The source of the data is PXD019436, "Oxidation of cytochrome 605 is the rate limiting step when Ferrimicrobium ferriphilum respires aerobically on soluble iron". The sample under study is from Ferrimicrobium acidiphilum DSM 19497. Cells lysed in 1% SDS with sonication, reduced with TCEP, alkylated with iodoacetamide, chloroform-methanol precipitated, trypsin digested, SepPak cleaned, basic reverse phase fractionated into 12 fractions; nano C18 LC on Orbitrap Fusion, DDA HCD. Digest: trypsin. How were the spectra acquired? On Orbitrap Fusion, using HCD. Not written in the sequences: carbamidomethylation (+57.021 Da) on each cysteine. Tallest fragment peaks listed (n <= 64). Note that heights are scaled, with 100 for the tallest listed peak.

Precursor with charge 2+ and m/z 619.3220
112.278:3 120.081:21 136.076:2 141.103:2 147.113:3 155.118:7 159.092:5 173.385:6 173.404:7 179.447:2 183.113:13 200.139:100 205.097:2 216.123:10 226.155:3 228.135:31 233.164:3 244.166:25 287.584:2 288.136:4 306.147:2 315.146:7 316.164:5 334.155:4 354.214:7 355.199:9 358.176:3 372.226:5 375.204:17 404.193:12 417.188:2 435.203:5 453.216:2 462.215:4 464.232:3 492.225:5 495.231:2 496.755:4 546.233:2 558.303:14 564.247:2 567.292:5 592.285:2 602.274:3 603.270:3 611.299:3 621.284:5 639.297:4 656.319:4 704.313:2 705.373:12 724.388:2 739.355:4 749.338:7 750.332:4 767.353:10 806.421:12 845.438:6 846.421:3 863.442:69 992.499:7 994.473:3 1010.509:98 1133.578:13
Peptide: NLFGTFWQPK
Probability correct: 0.99
Chemical formula: C61H84N14O14; Taxon: Ferrimicrobium acidiphilum; Order not fixed by the main ion series: N1-L2
Peak labels:
* 120.081 = Imm-F
* 147.113 = y_1
* 159.092 = Imm-W
* 200.139 = a_2
* 205.097 = internal-FG
* 226.155 = y_2-H2O
* 228.135 = b_2
* 244.166 = y_2
* 288.136 = internal-FGT-H2O
* 306.147 = internal-FGT
* 315.146 = internal-WQ
* 334.155 = internal-FW
* 354.214 = y_3-H2O
* 355.199 = y_3-NH3
* 358.176 = b_3-NH3
* 372.226 = y_3
* 375.204 = b_3
* 435.203 = internal-TFW
* 453.216 = internal-FGTF
* 462.215 = internal-FWQ
* 492.225 = internal-GTFW
* 496.755 = y_8-H2O++
* 558.303 = y_4
* 705.373 = y_5
* 806.421 = y_6
* 845.438 = y_7-H2O
* 846.421 = y_7-NH3
* 863.442 = y_7
* 992.499 = y_8-H2O
* 994.473 = b_8
* 1010.509 = y_8